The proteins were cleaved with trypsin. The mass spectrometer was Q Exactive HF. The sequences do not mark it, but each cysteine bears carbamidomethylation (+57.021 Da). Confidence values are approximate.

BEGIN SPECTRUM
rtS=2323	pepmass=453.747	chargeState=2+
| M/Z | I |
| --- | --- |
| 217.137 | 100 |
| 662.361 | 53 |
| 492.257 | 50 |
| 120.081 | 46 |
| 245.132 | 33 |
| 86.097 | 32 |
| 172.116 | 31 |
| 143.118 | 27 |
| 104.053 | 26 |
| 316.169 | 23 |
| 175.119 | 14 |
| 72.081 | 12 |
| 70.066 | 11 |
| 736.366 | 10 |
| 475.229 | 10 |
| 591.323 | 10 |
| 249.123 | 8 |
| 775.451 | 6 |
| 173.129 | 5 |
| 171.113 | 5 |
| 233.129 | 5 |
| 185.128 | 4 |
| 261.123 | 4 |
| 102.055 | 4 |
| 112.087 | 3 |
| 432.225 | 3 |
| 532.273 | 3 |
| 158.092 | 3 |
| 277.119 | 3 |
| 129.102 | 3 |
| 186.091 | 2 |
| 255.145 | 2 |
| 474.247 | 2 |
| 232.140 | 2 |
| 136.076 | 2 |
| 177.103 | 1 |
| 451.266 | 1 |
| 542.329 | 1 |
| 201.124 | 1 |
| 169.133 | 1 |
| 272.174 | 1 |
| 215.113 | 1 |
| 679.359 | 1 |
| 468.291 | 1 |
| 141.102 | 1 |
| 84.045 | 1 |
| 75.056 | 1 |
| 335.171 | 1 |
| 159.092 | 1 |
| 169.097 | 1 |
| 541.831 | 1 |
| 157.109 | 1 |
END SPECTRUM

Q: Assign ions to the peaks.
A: 70.066 [imm. P]; 72.081 [imm. V]; 86.097 [imm. L/I]; 104.053 [imm. M]; 112.087 [imm. R-NH3]; 136.076 [imm. Y]; 143.118 [int AV-CO]; 157.109 [y1-H2O]; 158.092 [y1-NH3]; 171.113 [int AV]; 175.119 [y1]; 185.128 [int IA]; 215.113 [y2-NH3]; 217.137 [a2]; 232.140 [y2]; 233.129 [int PY-CO]; 245.132 [b2]; 261.123 [int PY]; 316.169 [b3]; 474.247 [y4-H2O]; 475.229 [y4-NH3]; 492.257 [y4]; 591.323 [y5]; 662.361 [y6]; 775.451 [y7]

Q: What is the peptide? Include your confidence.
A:
#1 MIAVPYGR (99%)

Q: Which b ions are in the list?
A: b2 and b3.

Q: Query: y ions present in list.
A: y1, y2, y4, y5, y6 and y7.